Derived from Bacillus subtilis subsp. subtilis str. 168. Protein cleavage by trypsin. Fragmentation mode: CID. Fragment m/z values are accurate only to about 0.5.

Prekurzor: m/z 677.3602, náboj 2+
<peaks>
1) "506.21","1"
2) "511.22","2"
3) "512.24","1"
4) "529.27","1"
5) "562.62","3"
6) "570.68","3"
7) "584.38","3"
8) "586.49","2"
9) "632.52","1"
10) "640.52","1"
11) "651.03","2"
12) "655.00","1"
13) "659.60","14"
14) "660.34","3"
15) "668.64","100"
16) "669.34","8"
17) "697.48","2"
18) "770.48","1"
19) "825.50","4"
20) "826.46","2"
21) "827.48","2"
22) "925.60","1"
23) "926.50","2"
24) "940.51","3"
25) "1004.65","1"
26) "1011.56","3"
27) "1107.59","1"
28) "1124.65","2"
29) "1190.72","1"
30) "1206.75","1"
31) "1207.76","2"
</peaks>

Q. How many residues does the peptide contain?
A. 12 residues in total.

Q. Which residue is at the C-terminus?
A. K (lysine).

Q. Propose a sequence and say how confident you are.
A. QTLADQINHSVK, probability 0.99

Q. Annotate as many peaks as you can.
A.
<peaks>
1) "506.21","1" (?)
2) "511.22","2" (?)
3) "512.24","1" (?)
4) "529.27","1" (?)
5) "562.62","3" (?)
6) "570.68","3" (?)
7) "584.38","3" (y5)
8) "586.49","2" (?)
9) "632.52","1" (?)
10) "640.52","1" (?)
11) "651.03","2" (?)
12) "655.00","1" (?)
13) "659.60","14" (?)
14) "660.34","3" (?)
15) "668.64","100" (precursor-H2O^2)
16) "669.34","8" (precursor-NH3^2)
17) "697.48","2" (?)
18) "770.48","1" (b7)
19) "825.50","4" (y7)
20) "826.46","2" (y7 13C)
21) "827.48","2" (?)
22) "925.60","1" (?)
23) "926.50","2" (?)
24) "940.51","3" (y8)
25) "1004.65","1" (?)
26) "1011.56","3" (y9)
27) "1107.59","1" (?)
28) "1124.65","2" (y10)
29) "1190.72","1" (?)
30) "1206.75","1" (?)
31) "1207.76","2" (?)
</peaks>

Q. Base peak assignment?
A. At m/z 668.64 the ion is precursor-H2O^2, which denotes the whole peptide after loss of water.

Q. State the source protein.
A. Polyketide biosynthesis malonyl CoA-acyl carrier protein transacylase PksC (pksC, O34825), residues 236 to 247.